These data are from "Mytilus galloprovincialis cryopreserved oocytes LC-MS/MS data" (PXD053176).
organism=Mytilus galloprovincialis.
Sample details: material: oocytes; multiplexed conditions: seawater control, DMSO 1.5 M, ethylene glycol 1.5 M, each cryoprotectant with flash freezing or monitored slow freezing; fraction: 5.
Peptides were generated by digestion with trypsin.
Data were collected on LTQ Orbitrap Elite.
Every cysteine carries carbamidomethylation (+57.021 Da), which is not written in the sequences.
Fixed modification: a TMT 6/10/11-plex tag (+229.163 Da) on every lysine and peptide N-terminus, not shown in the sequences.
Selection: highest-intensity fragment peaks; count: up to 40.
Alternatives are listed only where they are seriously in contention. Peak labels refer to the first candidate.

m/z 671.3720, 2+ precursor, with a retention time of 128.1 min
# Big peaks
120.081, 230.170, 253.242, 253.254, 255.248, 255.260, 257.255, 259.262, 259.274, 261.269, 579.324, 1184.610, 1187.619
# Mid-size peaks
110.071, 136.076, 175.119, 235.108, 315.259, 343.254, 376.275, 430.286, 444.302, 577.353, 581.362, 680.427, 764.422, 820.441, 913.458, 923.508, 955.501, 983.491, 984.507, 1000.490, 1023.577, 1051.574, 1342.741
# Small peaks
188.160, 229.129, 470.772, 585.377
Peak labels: 175.12 is y1 +R, 579.32 is y5, 343.25 is b1 +I, 430.29 is b2 +S, 577.35 is b3 +F, 820.44 is b6 +ADG, 229.13 is y2-NH3, 315.26 is a1, 120.08 is Imm-F, 136.08 is Imm-Y, 230.17 is whole tag
Suggested sequence: ISFADGYLAR 99%
Explained intensity: 30%
Backbone bonds with an ion: 6 of 9
Residues whose order the peaks leave open: A4-D5, Y7-A9